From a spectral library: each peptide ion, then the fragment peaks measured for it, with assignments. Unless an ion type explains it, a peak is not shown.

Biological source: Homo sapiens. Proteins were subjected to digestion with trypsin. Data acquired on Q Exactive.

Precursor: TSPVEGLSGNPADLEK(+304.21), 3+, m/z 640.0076
284.12 [39] "int. PAD" | 305.21 [9] "tag ion" | 326.17 [9] "int. PVE" | 385.21 [7] "b4" |
413.20 [4] "int. SPVE" | 451.32 [100] "y1" | 496.27 [4] "int. PVEGL" | 526.25 [5] "int. PADLE" |
562.35 [16] "y2-H2O" | 580.36 [90] "y2" | 583.31 [4] "int. PVEGLS" | 666.34 [10] "b7-H2O" |
684.35 [10] "b7" | 693.45 [39] "y3" | 808.47 [57] "y4" | 879.51 [7] "y5" |
924.43 [14] "b10-H2O" | 942.45 [20] "b10" | 976.56 [9] "y6" | 1225.56 [23] "b13"
Posterior probability: 0.99